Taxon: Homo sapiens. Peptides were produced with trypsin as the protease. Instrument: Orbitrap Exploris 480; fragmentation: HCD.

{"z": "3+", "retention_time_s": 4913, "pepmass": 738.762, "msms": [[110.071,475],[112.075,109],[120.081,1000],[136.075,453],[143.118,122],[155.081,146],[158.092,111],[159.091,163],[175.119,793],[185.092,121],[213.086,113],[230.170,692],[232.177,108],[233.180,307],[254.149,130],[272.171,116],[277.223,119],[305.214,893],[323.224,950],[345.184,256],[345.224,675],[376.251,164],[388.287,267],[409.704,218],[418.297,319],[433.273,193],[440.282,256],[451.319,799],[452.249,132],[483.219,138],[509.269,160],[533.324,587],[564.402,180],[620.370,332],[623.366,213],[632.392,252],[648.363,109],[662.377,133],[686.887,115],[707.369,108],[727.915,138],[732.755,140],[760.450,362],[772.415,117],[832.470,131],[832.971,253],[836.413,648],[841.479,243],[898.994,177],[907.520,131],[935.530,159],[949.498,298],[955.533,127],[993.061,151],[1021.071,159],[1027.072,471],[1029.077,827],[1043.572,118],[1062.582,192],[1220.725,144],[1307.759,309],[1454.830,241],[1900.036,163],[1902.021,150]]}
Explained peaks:
y1	175.119
y3	345.224
y9	1220.725
y10	1307.759
y11	1454.830
y11(2+)	727.915
y13(2+)	841.479
y14(2+)	898.994
b1	418.297
b2	533.324
b3	632.392
b4	760.450
b5	907.520
b12(2+)	935.530
y1-17	158.092
y13-18(2+)	832.470
y13-17(2+)	832.971
precursor-18(3+)	732.755
imm(F)	120.081
tag ion	305.214
Candidates, best first: {"[TMTpro]-LDVQFSGLTK[TMTpro]GDAVR": "99%"}
PTMs: a TMTpro tag on the N-terminus and a TMTpro tag on K10 | Formula: C86[13C]14H166N22[15N]4O29 | Calculated monoisotopic mass: 2213.2665 Da | Intensity explained: 38% | Bonds covered: 8 of 14 | Taxon: Homo sapiens | Measured neutral mass: 2213.264 Da